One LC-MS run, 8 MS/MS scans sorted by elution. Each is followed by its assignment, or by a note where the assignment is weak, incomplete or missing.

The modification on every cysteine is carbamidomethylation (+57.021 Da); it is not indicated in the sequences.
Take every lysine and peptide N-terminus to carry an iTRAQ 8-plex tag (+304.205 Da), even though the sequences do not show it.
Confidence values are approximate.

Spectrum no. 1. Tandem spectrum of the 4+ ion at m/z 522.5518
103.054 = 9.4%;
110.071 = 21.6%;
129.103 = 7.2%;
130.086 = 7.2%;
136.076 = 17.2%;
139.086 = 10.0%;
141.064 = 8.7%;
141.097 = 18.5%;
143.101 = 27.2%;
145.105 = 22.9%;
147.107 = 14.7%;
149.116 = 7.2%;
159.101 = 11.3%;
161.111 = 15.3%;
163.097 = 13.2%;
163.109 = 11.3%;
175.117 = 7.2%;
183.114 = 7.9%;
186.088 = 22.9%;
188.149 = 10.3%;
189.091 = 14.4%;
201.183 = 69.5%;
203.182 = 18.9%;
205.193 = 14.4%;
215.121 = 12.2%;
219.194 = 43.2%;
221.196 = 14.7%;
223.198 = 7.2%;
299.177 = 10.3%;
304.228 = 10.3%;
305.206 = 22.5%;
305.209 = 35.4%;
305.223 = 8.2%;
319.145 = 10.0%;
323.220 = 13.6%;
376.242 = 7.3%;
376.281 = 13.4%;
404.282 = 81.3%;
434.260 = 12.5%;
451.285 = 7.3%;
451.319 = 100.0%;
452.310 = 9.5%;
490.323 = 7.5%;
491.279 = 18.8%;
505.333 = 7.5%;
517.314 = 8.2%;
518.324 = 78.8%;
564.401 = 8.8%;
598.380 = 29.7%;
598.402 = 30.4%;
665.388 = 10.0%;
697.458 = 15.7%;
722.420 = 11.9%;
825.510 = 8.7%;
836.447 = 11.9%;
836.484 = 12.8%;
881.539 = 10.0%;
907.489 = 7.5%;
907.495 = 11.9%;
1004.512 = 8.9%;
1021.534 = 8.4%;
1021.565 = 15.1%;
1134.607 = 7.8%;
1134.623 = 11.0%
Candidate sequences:
- VNFGNANLQGAVFK | confident
Chemical formula: C81[13C]14H151N25[15N]2O25
Mass error: -0.2 ppm
Intensity explained: 36%
Peak assignments: y(4)-17^2 at 376.242, a(1) at 376.281, b(1) at 404.282, y(1) at 451.319, a(2) at 490.323, b(2) at 518.324, y(2) at 598.380, b(3) at 665.388, y(3) at 697.458, b(4) at 722.420, y(5) at 825.510, b(5) at 836.447, b(6) at 907.495, b(7)-17 at 1004.512, b(7) at 1021.534, b(8) at 1134.623

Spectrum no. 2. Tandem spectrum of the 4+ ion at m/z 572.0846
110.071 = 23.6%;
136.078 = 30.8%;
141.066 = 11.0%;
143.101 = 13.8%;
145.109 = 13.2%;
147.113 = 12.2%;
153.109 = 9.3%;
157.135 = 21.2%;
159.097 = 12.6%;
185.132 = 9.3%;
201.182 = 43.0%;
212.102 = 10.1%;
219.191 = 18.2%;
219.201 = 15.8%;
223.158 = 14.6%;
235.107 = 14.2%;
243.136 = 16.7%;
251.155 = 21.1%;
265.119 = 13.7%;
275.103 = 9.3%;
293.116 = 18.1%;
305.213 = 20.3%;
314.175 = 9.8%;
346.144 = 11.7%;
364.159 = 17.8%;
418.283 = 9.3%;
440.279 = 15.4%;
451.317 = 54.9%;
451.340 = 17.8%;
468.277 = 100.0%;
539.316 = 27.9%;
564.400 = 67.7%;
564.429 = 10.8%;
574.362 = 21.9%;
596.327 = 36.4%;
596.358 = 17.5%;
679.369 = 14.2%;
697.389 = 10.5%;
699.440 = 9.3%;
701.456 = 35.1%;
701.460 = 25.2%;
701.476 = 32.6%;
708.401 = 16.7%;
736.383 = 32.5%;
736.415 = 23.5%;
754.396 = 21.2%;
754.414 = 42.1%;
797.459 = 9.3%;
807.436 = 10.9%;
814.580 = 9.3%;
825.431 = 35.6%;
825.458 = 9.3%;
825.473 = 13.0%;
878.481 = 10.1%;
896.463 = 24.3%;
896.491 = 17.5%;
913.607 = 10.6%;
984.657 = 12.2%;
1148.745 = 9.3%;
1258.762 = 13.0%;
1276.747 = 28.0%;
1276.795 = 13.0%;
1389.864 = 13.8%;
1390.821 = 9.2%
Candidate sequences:
- YAGTGAAIEYAVLHLK | confident
Chemical formula: C92[13C]14H169N25[15N]2O28
Mass error: +2.3 ppm
Intensity explained: 53%
Peak assignments: imm H at 110.071, imm Y at 136.078, internal YA at 235.107, internal IE at 243.136, y(5)^3 at 305.213, a(1) at 440.279, y(1) at 451.317, b(1) at 468.277, b(2) at 539.316, y(2) at 564.400, y(7)^2 at 574.362, b(3) at 596.327, b(4)-18 at 679.369, b(4) at 697.389, y(3) at 701.460, b(5)-18 at 736.383, b(5) at 754.396, b(6)-18 at 807.436, b(6) at 825.431, b(7)-18 at 878.481, b(7) at 896.491, y(5) at 913.607, y(6) at 984.657, y(8)-18 at 1258.762, y(8) at 1276.747, y(9) at 1389.864

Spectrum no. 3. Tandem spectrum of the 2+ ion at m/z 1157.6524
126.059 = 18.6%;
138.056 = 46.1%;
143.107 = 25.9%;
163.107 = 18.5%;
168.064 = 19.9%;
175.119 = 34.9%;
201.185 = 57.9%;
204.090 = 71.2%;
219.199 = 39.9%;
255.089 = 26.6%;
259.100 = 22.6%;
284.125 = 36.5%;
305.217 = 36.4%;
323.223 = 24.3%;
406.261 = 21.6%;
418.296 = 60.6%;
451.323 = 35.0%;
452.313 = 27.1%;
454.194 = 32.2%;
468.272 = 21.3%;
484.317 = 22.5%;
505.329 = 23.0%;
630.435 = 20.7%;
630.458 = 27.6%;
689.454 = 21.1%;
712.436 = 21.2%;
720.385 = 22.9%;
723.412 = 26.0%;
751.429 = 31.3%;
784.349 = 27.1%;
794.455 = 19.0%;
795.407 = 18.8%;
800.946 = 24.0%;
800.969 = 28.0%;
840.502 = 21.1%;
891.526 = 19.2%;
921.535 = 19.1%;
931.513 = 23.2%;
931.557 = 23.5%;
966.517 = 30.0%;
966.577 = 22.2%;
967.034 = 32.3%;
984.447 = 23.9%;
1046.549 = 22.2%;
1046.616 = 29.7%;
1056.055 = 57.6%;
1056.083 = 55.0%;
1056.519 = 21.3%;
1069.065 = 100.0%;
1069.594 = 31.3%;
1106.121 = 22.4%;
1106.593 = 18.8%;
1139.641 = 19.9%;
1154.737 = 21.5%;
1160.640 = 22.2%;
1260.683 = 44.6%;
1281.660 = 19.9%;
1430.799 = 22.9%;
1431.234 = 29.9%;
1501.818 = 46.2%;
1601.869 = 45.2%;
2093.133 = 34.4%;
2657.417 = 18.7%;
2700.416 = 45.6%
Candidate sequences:
- LLVATEDNPFVVNFK | fairly confident
Chemical formula: C94[13C]14H172N24[15N]2O29
Mass error: -12.6 ppm
Intensity explained: 12%
Peak assignments: cleaved tag at 305.217, b(1) at 418.296, y(1) at 451.323, b(3) at 630.458, y(3) at 712.436, b(7) at 1046.616, b(8) at 1160.640

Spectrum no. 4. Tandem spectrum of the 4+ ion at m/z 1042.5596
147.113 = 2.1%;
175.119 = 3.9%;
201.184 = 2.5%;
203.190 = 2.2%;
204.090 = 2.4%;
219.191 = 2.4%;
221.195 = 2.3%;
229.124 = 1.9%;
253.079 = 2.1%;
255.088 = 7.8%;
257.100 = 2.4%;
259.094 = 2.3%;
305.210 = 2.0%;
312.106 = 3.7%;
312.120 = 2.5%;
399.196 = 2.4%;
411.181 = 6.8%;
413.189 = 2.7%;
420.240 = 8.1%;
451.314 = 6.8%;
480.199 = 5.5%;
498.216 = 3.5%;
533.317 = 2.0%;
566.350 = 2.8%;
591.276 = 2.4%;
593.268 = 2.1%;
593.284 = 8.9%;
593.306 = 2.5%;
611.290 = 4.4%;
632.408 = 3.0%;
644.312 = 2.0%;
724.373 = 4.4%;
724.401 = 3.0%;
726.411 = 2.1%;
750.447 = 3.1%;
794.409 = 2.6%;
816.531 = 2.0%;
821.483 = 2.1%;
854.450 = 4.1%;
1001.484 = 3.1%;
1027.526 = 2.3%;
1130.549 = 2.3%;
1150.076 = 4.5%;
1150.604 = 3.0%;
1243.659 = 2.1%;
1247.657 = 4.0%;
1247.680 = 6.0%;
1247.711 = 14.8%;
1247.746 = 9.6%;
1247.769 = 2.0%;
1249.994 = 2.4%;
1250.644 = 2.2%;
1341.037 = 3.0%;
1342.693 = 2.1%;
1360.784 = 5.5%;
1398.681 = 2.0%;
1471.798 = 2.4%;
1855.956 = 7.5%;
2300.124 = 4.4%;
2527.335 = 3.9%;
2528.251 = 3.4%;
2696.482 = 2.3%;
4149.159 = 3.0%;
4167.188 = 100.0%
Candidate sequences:
- DIVLALATNRPGDLDSAVADRIDEVLEFPLPGEGER | fairly confident
Chemical formula: C175[13C]7H296N49[15N]O61
Mass error: +7.0 ppm
Intensity explained: 43%
Peak assignments: y(1) at 175.119, b(1) at 420.240, b(2) at 533.317, y(6) at 644.312, y(8) at 854.450, y(10) at 1130.549, y(21)^2 at 1150.076, y(35)^3 at 1249.994, y(12) at 1342.693, y(26)^2 at 1398.681, y(16) at 1855.956, b(23) at 2696.482, p at 4167.188

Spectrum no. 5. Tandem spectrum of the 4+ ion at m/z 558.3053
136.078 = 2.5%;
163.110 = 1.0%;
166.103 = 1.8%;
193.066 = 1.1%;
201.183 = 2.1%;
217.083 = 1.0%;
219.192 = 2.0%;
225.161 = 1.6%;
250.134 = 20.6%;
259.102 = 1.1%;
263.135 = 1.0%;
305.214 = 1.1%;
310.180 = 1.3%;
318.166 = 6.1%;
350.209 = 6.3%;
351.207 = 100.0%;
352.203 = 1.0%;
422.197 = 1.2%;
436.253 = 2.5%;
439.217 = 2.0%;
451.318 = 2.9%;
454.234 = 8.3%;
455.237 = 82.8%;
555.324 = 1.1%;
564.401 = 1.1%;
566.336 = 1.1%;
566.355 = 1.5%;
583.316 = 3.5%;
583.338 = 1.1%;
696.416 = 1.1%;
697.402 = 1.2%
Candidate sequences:
- MFLLSEFTYDLDK | leaning
Peak assignments: imm Y at 136.078, cleaved tag at 305.214, b(1) at 436.253, y(1) at 451.318, a(2) at 555.324, y(2) at 566.336, b(2) at 583.316, b(3) at 696.416

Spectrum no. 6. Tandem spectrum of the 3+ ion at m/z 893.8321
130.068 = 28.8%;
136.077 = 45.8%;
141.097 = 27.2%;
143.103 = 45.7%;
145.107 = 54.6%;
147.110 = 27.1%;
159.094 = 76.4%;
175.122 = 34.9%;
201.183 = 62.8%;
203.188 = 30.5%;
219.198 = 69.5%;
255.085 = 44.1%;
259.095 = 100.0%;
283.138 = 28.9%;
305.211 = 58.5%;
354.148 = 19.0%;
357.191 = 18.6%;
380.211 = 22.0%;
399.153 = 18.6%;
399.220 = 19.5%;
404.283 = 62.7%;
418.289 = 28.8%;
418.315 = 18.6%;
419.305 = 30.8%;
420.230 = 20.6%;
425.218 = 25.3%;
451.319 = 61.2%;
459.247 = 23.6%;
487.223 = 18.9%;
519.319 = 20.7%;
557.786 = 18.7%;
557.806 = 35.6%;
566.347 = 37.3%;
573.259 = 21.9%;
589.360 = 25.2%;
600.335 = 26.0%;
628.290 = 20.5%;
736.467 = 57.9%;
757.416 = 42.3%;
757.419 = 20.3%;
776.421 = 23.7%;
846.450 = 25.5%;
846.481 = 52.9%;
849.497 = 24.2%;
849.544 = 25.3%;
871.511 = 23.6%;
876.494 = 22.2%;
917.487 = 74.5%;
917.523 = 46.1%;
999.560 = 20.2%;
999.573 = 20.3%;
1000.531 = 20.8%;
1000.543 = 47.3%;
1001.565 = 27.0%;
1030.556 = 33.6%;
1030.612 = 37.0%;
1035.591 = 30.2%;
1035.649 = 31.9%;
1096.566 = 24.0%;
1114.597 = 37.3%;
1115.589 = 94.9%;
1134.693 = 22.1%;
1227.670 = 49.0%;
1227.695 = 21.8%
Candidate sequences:
- VNAEGAALQGSGWVWLGLDK | fairly confident
Chemical formula: C108[13C]14H191N31[15N]2O34
Mass error: +3.8 ppm
Intensity explained: 23%
Peak assignments: imm W at 159.094, internal WLG at 357.191, b(1) at 404.283, y(1) at 451.319, y(2) at 566.347, b(3) at 589.360, b(5)-18 at 757.416, b(6) at 846.450, y(5) at 849.544, b(7) at 917.487, y(14)^2 at 917.523, y(7) at 1134.693

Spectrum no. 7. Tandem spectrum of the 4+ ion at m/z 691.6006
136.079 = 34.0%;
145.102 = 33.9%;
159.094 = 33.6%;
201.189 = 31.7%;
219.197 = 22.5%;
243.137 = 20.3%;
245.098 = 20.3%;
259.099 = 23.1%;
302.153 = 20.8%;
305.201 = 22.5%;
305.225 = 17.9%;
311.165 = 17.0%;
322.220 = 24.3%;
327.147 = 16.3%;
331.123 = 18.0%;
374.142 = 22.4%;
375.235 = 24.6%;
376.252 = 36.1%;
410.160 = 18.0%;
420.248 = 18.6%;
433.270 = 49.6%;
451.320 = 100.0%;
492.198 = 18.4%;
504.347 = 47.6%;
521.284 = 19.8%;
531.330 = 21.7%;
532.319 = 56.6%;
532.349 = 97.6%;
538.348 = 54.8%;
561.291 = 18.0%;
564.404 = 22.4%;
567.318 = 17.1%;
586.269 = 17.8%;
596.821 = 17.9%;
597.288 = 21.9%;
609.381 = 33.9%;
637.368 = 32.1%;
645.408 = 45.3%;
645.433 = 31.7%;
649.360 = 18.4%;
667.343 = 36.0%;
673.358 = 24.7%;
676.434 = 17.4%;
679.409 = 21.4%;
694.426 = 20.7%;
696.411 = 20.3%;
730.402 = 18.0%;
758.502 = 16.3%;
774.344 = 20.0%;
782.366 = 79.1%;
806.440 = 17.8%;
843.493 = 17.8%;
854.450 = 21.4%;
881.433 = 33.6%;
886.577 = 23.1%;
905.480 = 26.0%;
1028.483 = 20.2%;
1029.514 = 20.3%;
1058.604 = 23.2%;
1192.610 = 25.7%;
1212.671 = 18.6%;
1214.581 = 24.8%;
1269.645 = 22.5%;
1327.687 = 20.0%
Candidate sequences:
- AGVPM(ox)EVMGLMLGEFVDEYTVR | fairly confident
Chemical formula: C115[13C]7H195N28[15N]O37S3
Mass error: +3.5 ppm
Intensity explained: 30%
Peak assignments: internal MGL at 302.153, internal PM(ox)E at 374.142, y(3) at 375.235, b(1) at 376.252, b(2) at 433.270, a(3) at 504.347, y(4)-17 at 521.284, b(3) at 532.349, y(5) at 667.343, y(6) at 782.366, y(7) at 881.433, b(6) at 905.480, b(9) at 1192.610, y(10) at 1214.581

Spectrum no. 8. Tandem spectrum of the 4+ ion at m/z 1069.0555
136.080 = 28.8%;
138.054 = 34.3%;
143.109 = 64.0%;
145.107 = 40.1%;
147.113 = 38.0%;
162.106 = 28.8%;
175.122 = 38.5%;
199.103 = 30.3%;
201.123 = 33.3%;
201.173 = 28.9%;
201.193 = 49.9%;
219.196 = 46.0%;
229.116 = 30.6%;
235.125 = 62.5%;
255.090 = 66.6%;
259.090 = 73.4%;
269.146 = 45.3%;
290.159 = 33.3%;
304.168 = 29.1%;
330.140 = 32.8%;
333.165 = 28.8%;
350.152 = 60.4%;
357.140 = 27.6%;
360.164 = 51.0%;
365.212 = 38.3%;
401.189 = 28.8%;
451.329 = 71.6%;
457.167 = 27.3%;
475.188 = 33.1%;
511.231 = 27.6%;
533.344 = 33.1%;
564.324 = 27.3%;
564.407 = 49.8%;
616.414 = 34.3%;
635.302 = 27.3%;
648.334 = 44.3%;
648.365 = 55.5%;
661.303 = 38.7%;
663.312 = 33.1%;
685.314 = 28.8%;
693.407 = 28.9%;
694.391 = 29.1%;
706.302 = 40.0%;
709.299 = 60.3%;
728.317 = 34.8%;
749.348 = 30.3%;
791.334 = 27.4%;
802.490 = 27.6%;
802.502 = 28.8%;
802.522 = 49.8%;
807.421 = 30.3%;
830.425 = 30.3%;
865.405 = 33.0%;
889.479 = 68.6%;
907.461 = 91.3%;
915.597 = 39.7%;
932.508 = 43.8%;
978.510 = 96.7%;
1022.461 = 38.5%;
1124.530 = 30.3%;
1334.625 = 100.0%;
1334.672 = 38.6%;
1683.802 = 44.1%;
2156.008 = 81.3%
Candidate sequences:
- LDDTGTAPGSDPHDPFDLFADVDASALAELLHTLK | tentative
Peak assignments: y(2) at 564.407, y(4) at 802.502, b(6) at 907.461, y(5) at 915.597, b(7) at 978.510, b(11) at 1334.625, b(14) at 1683.802, b(18) at 2156.008

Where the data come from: Sample from Arachis hypogaea. Sample details: run type: fraction series; material: shell; extract: high-pH reversed-phase peptide fraction; itraq channels: mixed treatment conditions. Proteins were cut into peptides with trypsin. The instrument was TripleTOF 5600.